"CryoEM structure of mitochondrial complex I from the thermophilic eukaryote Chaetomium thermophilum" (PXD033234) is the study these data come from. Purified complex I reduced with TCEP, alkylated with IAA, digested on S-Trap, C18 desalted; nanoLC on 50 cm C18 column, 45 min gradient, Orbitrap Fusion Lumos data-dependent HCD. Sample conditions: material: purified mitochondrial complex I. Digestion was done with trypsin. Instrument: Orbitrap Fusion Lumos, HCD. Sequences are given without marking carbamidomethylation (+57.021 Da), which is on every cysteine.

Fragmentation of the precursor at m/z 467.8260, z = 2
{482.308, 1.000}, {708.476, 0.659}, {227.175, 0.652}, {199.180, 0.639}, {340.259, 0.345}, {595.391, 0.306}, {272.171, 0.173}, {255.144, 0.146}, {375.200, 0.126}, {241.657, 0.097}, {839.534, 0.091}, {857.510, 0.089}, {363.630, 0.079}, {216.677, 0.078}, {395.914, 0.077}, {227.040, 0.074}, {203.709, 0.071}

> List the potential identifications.
LLLIPLPR
Confidence: confident
Next best: none

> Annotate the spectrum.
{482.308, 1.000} y4, {708.476, 0.659} y6, {227.175, 0.652} b2, {199.180, 0.639} a2, {340.259, 0.345} b3, {595.391, 0.306} y5, {272.171, 0.173} y2, {255.144, 0.146} y2-NH3, {375.200, 0.126} unassigned, {241.657, 0.097} y4^2, {839.534, 0.091} unassigned, {857.510, 0.089} unassigned, {363.630, 0.079} unassigned, {216.677, 0.078} unassigned, {395.914, 0.077} unassigned, {227.040, 0.074} unassigned, {203.709, 0.071} unassigned